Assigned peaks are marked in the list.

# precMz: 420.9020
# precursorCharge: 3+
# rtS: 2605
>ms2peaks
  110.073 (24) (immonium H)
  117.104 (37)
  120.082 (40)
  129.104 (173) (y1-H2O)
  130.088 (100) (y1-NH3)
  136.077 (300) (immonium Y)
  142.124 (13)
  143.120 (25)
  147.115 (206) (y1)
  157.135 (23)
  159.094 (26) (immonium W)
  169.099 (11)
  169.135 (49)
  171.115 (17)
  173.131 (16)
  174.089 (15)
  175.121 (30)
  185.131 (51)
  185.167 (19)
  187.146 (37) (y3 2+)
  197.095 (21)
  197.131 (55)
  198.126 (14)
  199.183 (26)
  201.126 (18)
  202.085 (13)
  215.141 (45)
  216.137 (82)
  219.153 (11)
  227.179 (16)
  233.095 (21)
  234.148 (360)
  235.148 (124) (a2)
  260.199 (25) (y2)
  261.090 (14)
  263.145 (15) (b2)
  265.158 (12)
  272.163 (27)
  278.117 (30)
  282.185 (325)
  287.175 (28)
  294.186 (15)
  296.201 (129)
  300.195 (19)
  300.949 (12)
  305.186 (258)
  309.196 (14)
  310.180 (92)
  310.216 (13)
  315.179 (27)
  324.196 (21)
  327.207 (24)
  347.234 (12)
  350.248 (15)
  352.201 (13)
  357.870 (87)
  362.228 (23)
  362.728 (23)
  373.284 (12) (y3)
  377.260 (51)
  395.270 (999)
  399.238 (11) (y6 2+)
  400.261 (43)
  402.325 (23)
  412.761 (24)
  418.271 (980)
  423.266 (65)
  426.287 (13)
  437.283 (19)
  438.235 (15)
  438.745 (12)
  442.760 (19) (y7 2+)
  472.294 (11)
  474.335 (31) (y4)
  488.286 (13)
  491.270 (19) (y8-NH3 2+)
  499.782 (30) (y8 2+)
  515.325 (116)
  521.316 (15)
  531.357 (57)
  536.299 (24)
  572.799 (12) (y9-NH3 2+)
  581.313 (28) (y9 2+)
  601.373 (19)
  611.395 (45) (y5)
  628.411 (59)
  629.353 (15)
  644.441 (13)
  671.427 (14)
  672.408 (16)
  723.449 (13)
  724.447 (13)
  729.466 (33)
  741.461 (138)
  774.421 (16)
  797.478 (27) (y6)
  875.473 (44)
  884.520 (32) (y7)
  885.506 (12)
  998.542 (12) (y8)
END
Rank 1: VYNSWHTLIK
Match confidence: very high, 99%
Also possible: none found
Modified residues: none
Intensity explained: 20%
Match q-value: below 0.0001
From protein: HTH-type transcriptional regulator SarZ (KII88_07960, A0AB35G0I3)
Protein positions: 24-33
Protein's organism: Leuconostoc gelidum

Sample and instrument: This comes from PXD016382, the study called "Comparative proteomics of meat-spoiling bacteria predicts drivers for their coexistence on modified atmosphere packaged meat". Protease: trypsin. Instrument: Q Exactive HF-X, HCD.